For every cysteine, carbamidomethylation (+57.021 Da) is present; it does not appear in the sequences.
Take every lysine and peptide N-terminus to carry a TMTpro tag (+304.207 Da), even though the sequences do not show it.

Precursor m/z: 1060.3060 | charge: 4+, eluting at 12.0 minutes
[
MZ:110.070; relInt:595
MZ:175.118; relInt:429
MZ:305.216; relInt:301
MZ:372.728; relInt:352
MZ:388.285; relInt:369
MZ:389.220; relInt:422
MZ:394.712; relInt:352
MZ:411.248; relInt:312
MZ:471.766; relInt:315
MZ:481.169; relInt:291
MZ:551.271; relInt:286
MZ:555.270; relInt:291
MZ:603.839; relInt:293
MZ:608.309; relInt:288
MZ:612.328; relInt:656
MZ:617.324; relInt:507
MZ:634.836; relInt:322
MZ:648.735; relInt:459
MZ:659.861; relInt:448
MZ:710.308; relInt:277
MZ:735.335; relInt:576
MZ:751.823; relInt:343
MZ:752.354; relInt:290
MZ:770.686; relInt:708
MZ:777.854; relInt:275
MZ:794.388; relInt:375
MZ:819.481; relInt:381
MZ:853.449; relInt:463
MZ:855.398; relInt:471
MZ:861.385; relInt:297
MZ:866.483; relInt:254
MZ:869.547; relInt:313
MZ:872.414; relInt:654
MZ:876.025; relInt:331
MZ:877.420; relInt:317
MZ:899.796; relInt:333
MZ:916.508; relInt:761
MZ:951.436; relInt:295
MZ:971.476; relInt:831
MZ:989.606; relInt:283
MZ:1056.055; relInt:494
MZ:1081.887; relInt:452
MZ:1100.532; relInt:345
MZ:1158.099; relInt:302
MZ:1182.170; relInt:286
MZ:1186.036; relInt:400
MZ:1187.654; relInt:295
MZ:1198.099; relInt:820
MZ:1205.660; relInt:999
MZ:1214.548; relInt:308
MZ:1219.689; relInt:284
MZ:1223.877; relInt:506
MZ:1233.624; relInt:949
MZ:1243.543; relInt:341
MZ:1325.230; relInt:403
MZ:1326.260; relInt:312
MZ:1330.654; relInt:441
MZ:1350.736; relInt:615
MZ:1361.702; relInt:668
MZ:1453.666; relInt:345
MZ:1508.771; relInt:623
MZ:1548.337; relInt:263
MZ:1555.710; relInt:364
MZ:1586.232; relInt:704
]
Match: GSYMEVEDN[+0.9840]RSQVETDDLILKPGVVHVIDVDR selected as M+1
Certainty: low, 55%
Other possibilities: GSYMEVEDNRSQVETDDLILKPGVVHVIDVDR selected as M+2 [very low, 20%]; GSYMEVEDNRSQ[+0.9840]VETDDLILKPGVVHVIDVDR selected as M+1 [very low, 15%]
Deamidation and a 13C precursor both add about 1 Da.
Source protein: Aquaporin-4 (AQP4, P55087)
Organism: Homo sapiens
Precursor neutral mass: 4237.195 Da (M+1 peak)
Annotated peaks (first sequence):
[
MZ:110.070; relInt:595; annotation:imm. H
MZ:175.118; relInt:429; annotation:y1
MZ:305.216; relInt:301; annotation:cleaved tag
MZ:372.728; relInt:352; annotation:n/a
MZ:388.285; relInt:369; annotation:n/a
MZ:389.220; relInt:422; annotation:n/a
MZ:394.712; relInt:352; annotation:n/a
MZ:411.248; relInt:312; annotation:n/a
MZ:471.766; relInt:315; annotation:n/a
MZ:481.169; relInt:291; annotation:n/a
MZ:551.271; relInt:286; annotation:n/a
MZ:555.270; relInt:291; annotation:n/a
MZ:603.839; relInt:293; annotation:n/a
MZ:608.309; relInt:288; annotation:n/a
MZ:612.328; relInt:656; annotation:b3
MZ:617.324; relInt:507; annotation:y5
MZ:634.836; relInt:322; annotation:n/a
MZ:648.735; relInt:459; annotation:n/a
MZ:659.861; relInt:448; annotation:n/a
MZ:710.308; relInt:277; annotation:n/a
MZ:735.335; relInt:576; annotation:b10-17(2+)
MZ:751.823; relInt:343; annotation:n/a
MZ:752.354; relInt:290; annotation:n/a
MZ:770.686; relInt:708; annotation:n/a
MZ:777.854; relInt:275; annotation:n/a
MZ:794.388; relInt:375; annotation:n/a
MZ:819.481; relInt:381; annotation:y12(2+)
MZ:853.449; relInt:463; annotation:y7
MZ:855.398; relInt:471; annotation:n/a
MZ:861.385; relInt:297; annotation:n/a
MZ:866.483; relInt:254; annotation:n/a
MZ:869.547; relInt:313; annotation:n/a
MZ:872.414; relInt:654; annotation:b5
MZ:876.025; relInt:331; annotation:y13(2+)
MZ:877.420; relInt:317; annotation:n/a
MZ:899.796; relInt:333; annotation:n/a
MZ:916.508; relInt:761; annotation:n/a
MZ:951.436; relInt:295; annotation:n/a
MZ:971.476; relInt:831; annotation:b6
MZ:989.606; relInt:283; annotation:n/a
MZ:1056.055; relInt:494; annotation:n/a
MZ:1081.887; relInt:452; annotation:n/a
MZ:1100.532; relInt:345; annotation:b7
MZ:1158.099; relInt:302; annotation:n/a
MZ:1182.170; relInt:286; annotation:n/a
MZ:1186.036; relInt:400; annotation:n/a
MZ:1187.654; relInt:295; annotation:y11-18
MZ:1198.099; relInt:820; annotation:n/a
MZ:1205.660; relInt:999; annotation:y11
MZ:1214.548; relInt:308; annotation:n/a
MZ:1219.689; relInt:284; annotation:n/a
MZ:1223.877; relInt:506; annotation:n/a
MZ:1233.624; relInt:949; annotation:n/a
MZ:1243.543; relInt:341; annotation:n/a
MZ:1325.230; relInt:403; annotation:n/a
MZ:1326.260; relInt:312; annotation:n/a
MZ:1330.654; relInt:441; annotation:n/a
MZ:1350.736; relInt:615; annotation:n/a
MZ:1361.702; relInt:668; annotation:n/a
MZ:1453.666; relInt:345; annotation:n/a
MZ:1508.771; relInt:623; annotation:n/a
MZ:1548.337; relInt:263; annotation:n/a
MZ:1555.710; relInt:364; annotation:b11-18
MZ:1586.232; relInt:704; annotation:n/a
]

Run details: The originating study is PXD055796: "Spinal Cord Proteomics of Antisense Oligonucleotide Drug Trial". The sample material stems from Homo sapiens. Recorded for this sample: run type: fraction series; material: spinal cord tissue; extract: high-pH reversed-phase peptide fraction; fraction: 62. The protease used was trypsin. The peptide ions were fragmented by HCD; the mass spectrometer was Orbitrap Astral.